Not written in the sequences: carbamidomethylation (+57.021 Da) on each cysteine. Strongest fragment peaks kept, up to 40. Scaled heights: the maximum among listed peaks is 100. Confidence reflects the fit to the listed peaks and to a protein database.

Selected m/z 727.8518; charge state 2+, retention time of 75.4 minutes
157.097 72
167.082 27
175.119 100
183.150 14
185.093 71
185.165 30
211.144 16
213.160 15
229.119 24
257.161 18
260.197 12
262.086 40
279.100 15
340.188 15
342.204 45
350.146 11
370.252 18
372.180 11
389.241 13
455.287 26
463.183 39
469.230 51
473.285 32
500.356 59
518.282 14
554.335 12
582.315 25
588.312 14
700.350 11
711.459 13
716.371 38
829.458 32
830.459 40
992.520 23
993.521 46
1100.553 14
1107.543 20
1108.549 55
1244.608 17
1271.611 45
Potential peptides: {"(ac)-AAYDYIQDQGLR": "probable"}
Measured neutral mass: 1453.689 Da | Order taken from the database: A1-A2, Q9-L11
Identified fragments:
157.097 72 a2
167.082 27 b2-H2O
175.119 100 y1
183.150 14 ?
185.093 71 b2
185.165 30 ?
211.144 16 ?
213.160 15 ?
229.119 24 ?
257.161 18 ?
260.197 12 ?
262.086 40 ?
279.100 15 ?
340.188 15 ?
342.204 45 ?
350.146 11 ?
370.252 18 ?
372.180 11 ?
389.241 13 ?
455.287 26 ?
463.183 39 b4
469.230 51 ?
473.285 32 y4
500.356 59 ?
518.282 14 ?
554.335 12 ?
582.315 25 ?
588.312 14 y5
700.350 11 ?
711.459 13 ?
716.371 38 y6
829.458 32 y7
830.459 40 ?
992.520 23 y8
993.521 46 ?
1100.553 14 ?
1107.543 20 y9
1108.549 55 ?
1244.608 17 ?
1271.611 45 ?

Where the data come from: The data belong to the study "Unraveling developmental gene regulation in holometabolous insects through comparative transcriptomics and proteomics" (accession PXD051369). Derived from Bombyx mori. The sample: material: whole animal; time: pupa, day 3 post-pupation; stage: pupa. The peptides come from proteins digested with trypsin. Mass spectrometer: Orbitrap Exploris 480. Fragmentation method: HCD.